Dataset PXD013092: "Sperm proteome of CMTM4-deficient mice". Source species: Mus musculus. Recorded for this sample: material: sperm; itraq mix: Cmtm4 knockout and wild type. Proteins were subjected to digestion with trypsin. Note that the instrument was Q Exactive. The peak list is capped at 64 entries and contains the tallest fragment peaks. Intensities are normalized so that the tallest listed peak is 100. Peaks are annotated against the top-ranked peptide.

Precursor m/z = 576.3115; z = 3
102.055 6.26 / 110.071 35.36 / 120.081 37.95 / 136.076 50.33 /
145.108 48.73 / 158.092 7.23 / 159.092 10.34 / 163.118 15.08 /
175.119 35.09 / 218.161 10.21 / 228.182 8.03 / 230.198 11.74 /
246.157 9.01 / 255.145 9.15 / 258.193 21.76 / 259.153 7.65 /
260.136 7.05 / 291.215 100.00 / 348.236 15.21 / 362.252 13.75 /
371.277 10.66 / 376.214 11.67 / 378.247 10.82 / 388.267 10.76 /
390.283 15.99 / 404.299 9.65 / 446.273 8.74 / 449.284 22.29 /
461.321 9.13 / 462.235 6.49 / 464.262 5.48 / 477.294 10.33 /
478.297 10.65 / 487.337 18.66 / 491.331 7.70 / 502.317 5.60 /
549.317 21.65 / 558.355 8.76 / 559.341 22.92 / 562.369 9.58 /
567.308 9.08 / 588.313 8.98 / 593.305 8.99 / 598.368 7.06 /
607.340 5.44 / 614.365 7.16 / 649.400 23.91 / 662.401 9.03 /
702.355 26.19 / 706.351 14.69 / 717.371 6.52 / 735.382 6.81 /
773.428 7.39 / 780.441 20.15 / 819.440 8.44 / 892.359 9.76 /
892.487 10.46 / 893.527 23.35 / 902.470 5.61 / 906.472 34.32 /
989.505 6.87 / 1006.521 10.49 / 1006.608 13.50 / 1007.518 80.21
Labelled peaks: {"136.076": "immonium Y", "145.108": "whole tag", "175.119": "y1", "258.193": "b1", "549.317": "b3", "230.198": "a1", "662.401": "b4", "773.428": "y7", "158.092": "y1-NH3", "102.055": "immonium E", "902.470": "y8"}
Top hit: (itraq4)-IYQIYEGTAQIQR - high
Mods: an iTRAQ 4-plex tag on the N-terminus
Chemical formula: C75[13C]3H123N20[15N]O23
Precursor error: -2.6 ppm
Share of listed intensity explained: 21%
Cleavages seen: 6 of 12
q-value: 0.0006
Protein match: Medium-chain specific acyl-CoA dehydrogenase, mitochondrial (Acadm, P45952)
Species: Mus musculus
Order taken from the database: Y2-Q3, G7-Q12